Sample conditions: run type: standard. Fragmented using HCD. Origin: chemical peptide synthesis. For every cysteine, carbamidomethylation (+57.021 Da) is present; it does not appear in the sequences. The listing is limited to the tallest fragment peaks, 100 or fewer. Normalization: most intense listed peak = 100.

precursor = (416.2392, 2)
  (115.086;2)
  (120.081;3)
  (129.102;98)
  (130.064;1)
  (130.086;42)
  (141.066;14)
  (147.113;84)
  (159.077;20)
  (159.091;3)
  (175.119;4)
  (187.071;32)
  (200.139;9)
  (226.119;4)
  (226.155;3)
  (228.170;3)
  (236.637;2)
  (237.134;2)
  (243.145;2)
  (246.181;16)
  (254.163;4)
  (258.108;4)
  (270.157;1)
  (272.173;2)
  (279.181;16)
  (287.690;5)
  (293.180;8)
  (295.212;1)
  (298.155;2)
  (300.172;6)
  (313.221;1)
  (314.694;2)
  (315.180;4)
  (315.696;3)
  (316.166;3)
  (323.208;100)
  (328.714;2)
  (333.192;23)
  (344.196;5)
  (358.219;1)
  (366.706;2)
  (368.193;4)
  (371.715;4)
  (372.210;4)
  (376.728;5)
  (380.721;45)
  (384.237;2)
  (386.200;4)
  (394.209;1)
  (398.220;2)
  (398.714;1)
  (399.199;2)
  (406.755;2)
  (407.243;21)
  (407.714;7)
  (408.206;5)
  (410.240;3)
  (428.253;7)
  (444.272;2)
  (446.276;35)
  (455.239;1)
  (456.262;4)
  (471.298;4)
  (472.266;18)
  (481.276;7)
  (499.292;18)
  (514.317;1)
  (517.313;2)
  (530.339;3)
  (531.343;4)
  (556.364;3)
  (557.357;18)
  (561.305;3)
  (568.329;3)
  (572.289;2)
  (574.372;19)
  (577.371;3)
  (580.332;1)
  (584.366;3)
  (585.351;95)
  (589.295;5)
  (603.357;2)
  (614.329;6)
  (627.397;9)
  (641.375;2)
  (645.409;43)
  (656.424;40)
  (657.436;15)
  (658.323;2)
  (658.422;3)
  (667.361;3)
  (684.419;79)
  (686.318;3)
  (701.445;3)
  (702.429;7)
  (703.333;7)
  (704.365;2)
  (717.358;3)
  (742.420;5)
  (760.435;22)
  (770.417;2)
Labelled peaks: 147.113 is y1, 333.192 is y2, 446.276 is y3, 574.372 is y4, 287.690 is y4(2+), 645.409 is y5, 323.208 is y5(2+), 760.435 is y6, 380.721 is y6(2+), 187.071 is b2, 258.108 is b3, 386.200 is b4, 499.292 is b5, 129.102 is y1-H2O, 130.086 is y1-NH3, 315.180 is y2-H2O, 316.166 is y2-NH3, 556.364 is y4-H2O, 314.694 is y5-NH3(2+), 742.420 is y6-H2O, 371.715 is y6-H2O(2+), 372.210 is y6-NH3(2+), 368.193 is b4-H2O, 481.276 is b5-H2O, 667.361 is b6-H2O, 159.077 is a2, 200.139 is internal AK, 272.173 is internal LW-CO, 300.172 is internal LW, 313.221 is internal AKL, 428.253 is internal DAKL, 159.091 is immonium W
Proposed peptide: ADAKLWK
How sure: 0.99
Mass error: -1.4 ppm
Matched intensity: 56%
Backbone bonds with an ion: 6 of 6
Observed mass: 830.464 Da
Stretches of unproven order: none